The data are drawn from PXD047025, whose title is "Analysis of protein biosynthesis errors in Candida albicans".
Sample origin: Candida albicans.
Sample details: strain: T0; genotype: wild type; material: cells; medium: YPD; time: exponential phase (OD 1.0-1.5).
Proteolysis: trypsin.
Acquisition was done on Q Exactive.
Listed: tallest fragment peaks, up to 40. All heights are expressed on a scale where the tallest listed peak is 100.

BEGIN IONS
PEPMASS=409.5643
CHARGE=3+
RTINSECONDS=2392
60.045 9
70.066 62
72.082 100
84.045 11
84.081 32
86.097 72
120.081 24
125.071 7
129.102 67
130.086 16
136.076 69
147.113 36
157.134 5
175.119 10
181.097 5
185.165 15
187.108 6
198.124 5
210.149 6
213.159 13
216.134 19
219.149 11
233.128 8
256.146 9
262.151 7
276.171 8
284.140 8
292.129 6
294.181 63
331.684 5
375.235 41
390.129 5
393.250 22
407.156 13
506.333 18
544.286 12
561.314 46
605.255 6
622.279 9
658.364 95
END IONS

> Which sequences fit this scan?
SKYQDVLVFK
Conf.: confident

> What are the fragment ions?
imm V = 72.082 | imm L/I = 86.097 | imm Y = 136.076 | y1-H2O = 129.102 | y2 = 294.181 | y1 = 147.113 | imm K-NH3 = 84.081 | imm F = 120.081 | y3 = 393.250 | b2 = 216.134 | y4 = 506.333 | y1-NH3 = 130.086 | int VL-CO = 185.165 | int VL = 213.159 | int YQD = 407.156 | imm Q-NH3 = 84.045 | b5 = 622.279 | a1 = 60.045 | y2-H2O = 276.171 | int YQ = 292.129 | b5-NH3 = 605.255 | b3-H2O²⁺ = 181.097 | b2-H2O = 198.124

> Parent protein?
Spermidine synthase (SPE3, Q59Z50), residues 41 to 50.